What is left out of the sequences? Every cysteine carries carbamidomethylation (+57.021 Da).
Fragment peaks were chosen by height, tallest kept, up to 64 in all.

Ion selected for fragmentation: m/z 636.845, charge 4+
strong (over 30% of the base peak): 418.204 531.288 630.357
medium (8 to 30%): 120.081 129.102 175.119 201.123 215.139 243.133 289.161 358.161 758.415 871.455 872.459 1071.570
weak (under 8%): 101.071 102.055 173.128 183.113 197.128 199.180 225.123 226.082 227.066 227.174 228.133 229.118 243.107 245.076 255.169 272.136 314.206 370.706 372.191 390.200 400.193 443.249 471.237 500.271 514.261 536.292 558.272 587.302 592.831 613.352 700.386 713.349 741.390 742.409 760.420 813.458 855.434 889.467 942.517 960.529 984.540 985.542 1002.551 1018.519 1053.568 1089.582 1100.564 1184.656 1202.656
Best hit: ELFLKEEISLLEDLNQVIENR
Reliability: 0.99
Molecular formula: C113H186N28O38
Theoretical neutral mass: 2543.3483 Da
Backbone bonds with an ion: 16 of 20
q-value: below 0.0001
Source protein: Sarcalumenin (Srl, Q7TQ48)
Position in protein: 304-324
Organism: Mus musculus
Neutral mass: 2543.351 Da
Residues whose order the peaks leave open: E1-L2, L4-E6, L11-E12
Marked peaks: y1 = 175.119, y2 = 289.161, y3 = 418.204, y4 = 531.288, y5 = 630.357, y6 = 758.415, y7 = 872.459, y8 = 985.542, y9 = 1100.564, b2 = 243.133, b3 = 390.200, b6 = 760.420, b7 = 889.467, b8 = 1002.551, b9 = 1089.582, b10 = 1202.656, y2-NH3 = 272.136, y3-H2O = 400.193, y4-NH3 = 514.261, y6-NH3 = 741.390, y6-H2O 2+ = 370.706, y7-NH3 = 855.434, b2-H2O = 225.123, b3-H2O = 372.191, b6-H2O = 742.409, b7-H2O = 871.455, b8-H2O = 984.540, b9-H2O = 1071.570, b9-H2O 2+ = 536.292, b10-H2O = 1184.656, b10-H2O 2+ = 592.831, a1 = 102.055, a2 = 215.139, IS-CO internal = 173.128, IS-H2O internal = 183.113, LL-CO internal = 199.180, IS internal = 201.123, ED-H2O internal = 227.066, LL internal = 227.174, LN internal = 228.133, DL internal = 229.118, NQ internal = 243.107, ED internal = 245.076, ISL internal = 314.206, LED internal = 358.161, EISL internal = 443.249, LKEE internal = 500.271, Q immonium = 101.071, F immonium = 120.081

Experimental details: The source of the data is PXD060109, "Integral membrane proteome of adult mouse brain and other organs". Derived from Mus musculus. Conditions of this sample: genotype: wild type; material: skeletal muscle; extract: integral membrane fraction (carbonate-extracted); time: adult. Digestion protease: trypsin.